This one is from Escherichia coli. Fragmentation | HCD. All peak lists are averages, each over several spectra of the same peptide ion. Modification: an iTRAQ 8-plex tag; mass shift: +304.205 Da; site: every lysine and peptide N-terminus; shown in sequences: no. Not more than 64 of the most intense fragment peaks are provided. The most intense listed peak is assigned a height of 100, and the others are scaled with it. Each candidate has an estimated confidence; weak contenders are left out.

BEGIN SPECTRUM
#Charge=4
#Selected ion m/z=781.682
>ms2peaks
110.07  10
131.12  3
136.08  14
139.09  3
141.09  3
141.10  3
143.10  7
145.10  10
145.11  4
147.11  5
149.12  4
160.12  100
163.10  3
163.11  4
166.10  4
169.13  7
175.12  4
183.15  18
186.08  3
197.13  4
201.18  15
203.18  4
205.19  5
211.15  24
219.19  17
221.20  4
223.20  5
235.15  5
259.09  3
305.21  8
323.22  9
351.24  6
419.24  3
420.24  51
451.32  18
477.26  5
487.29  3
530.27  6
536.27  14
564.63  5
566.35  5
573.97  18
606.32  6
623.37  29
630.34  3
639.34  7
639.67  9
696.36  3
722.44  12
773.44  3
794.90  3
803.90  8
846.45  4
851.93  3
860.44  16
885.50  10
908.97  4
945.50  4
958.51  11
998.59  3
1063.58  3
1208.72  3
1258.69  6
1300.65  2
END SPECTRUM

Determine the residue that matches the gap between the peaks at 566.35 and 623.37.
Gap 57.02: glycine (G), residue mass 57.02.

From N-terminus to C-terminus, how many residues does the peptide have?
Its length is 24 residues.

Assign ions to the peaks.
b1 420.24 | y3 623.37 | int LP 211.15 | y1 451.32 | int LP-CO 183.15 | b14^3 573.97 | b14^2 860.44 | imm Y 136.08 | b13^3 536.27 | y4 722.44 | b16^2 958.51 | imm H 110.07 | y5 885.50 | b16^3 isotope 639.67 | tag ion 305.21 | b13^2 803.90 | int PV-CO 169.13 | b16^3 639.34 | b15^3 606.32 | y2 566.35 | b15^2 908.97 | int PV 197.13 | b7 945.50 | y8 1208.72 | b14-NH3^2 851.93 | y6 998.59 | b11^2 696.36 | b13-H2O^2 794.90 | int PLIY 487.29 | b18^2 1063.58

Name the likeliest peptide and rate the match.
DPATGQAHTAHTNLPVPLIYVGDK (secure)